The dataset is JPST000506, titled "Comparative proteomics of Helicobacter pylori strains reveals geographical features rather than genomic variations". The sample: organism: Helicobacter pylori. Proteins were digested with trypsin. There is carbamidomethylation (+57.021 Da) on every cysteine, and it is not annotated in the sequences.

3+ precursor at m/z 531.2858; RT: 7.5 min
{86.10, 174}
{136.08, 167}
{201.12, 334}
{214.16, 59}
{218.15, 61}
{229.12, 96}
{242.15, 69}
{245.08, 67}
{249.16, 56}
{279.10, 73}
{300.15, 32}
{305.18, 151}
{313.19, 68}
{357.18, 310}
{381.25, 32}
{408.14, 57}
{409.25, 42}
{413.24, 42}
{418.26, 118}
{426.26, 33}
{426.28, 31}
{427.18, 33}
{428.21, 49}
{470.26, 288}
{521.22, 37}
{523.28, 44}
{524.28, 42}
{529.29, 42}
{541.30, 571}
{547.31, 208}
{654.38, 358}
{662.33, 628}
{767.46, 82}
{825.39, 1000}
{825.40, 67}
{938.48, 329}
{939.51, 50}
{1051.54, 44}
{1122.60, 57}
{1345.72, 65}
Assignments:
* 136.08 = imm(Y)
* 201.12 = a2
* 214.16 = internal IQ-CO
* 218.15 = y2
* 229.12 = b2
* 242.15 = internal IQ
* 245.08 = internal DE
* 279.10 = internal YD
* 305.18 = y3
* 357.18 = b3
* 408.14 = internal YDE
* 418.26 = y4
* 470.26 = b4
* 521.22 = internal LYDE
* 523.28 = b5-H2O
* 529.29 = y5-H2O
* 541.30 = b5
* 547.31 = y5
* 654.38 = b6
* 662.33 = y6
* 767.46 = b7
* 825.40 = y7
* 938.48 = y8
* 1122.60 = y10
* 1345.72 = y12-H2O
Putative peptide: DIQIAILYDELSAK
Probability: 99%
PTMs: none; Elemental formula: C72H118N16O24; Calculated mass: 1590.8505 Da; Precursor mass error: -9.4 ppm; Cleavages seen: 11 of 13; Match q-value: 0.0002; Observed mass: 1590.836 Da; Order taken from the database: D1-I2, A13-K14